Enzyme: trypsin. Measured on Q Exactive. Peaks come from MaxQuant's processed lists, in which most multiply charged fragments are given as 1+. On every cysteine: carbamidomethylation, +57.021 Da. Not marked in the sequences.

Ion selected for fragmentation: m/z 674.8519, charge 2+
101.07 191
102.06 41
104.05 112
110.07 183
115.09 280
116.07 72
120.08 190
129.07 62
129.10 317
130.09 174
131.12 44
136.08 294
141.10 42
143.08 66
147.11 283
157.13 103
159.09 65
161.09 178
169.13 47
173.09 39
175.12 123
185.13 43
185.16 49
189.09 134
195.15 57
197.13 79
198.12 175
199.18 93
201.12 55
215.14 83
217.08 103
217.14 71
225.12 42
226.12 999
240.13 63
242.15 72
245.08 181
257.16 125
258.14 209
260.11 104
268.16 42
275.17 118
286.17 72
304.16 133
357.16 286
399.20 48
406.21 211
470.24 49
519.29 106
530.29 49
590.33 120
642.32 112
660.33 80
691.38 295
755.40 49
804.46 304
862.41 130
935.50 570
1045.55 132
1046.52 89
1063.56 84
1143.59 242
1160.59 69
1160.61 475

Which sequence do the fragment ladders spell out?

The precursor, m/z 674.8519 with charge state 2+, has neutral mass 1347.689 Da.

y-ion ladder, read starting at the C-terminus, from H2O plus a proton (19.018):
y1 147.11: +128.09 = K
y2 275.17: +128.06 = Q
y3 406.21: +131.04 = M
y4 519.29: +113.08 = L/I
y5 590.33: +71.04 = A
y6 691.38: +101.05 = T
y7 804.46: +113.08 = L/I
y8 935.50: +131.04 = M
y9 1063.56: +128.06 = Q
y10 1160.61: +97.05 = P
Subtract the last y ion from the whole peptide (MH+): 188.09 = possibly S + T (order not shown)

Partial sequence: <gap 188.09>PQMLTALMQK. Any L could be I.

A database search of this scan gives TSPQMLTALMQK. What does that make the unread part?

The gap of 188.09 is TS, calculated 188.080.
Calculated mass 1347.689 Da; observed 1347.689 Da.

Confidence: 99%
Matched peaks: {"Q immonium": 101.07, "M immonium": 104.05, "y1-H2O": 129.10, "y1-NH3": 130.09, "y1": 147.11, "internal-AL-CO": 157.13, "a2": 161.09, "internal-TA": 173.09, "internal-AL": 185.13, "b2": 189.09, "internal-LT-H2O": 197.13, "internal-PQ-CO": 198.12, "internal-LT": 215.14, "internal-PQ": 226.12, "y2-H2O": 257.16, "a3": 258.14, "internal-QM": 260.11, "internal-LTA-H2O": 268.16, "y2": 275.17, "internal-LTA": 286.17, "internal-PQM": 357.16, "y3": 406.21, "internal-PQML": 470.24, "y4": 519.29, "y5": 590.33, "y6": 691.38, "y7": 804.46, "y8": 935.50, "y9-H2O": 1045.55, "y9-NH3": 1046.52, "y9": 1063.56, "y10-NH3": 1143.59, "y10": 1160.61}